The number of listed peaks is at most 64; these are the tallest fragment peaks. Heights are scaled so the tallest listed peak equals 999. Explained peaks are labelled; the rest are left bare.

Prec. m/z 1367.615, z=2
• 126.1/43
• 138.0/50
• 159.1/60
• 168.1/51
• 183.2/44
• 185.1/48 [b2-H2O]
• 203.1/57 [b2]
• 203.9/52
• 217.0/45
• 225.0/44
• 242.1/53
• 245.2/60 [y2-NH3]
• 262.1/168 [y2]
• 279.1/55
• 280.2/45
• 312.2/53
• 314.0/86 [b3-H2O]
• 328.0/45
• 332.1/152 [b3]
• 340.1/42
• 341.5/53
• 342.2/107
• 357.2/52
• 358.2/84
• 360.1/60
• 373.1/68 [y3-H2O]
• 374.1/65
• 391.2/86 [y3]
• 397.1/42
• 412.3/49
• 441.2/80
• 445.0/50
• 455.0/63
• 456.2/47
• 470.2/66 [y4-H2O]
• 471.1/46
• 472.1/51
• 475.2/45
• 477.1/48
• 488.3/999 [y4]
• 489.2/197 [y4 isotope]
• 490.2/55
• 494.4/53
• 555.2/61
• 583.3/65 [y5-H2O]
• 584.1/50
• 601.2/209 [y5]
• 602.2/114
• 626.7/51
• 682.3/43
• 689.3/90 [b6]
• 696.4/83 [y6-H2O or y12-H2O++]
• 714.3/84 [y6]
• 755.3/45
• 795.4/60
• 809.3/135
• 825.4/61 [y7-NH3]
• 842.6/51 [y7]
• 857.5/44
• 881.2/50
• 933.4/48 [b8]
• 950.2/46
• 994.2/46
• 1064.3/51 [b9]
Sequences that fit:
1) DSEIDEEDMFNLPDELQLLPEDK (secure)
Explained intensity: 52% | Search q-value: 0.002 | Source protein: Protein HGH1 (HGH1, P48362) | Species: Saccharomyces cerevisiae | Residues whose order the peaks leave open: D1-S2, I4-E6, E7-D8, F10-L16, D22-K23

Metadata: Sample: Saccharomyces cerevisiae. The study asks whether the conserved aspartic protease Ddi1 helps repair DNA-protein crosslinks in budding yeast. Chromatin from yeast lacking WSS1 and DDI1, complemented with either wild-type DDI1 or the protease-dead ddi1-D220A and treated with hydroxyurea, was compared by SILAC proteomics. Sample conditions: material: chromatin fraction. Peptides were produced with trypsin as the protease. Run on Orbitrap Fusion, fragmented with HCD. Fragment masses are of low resolution, good to about 0.5 m/z.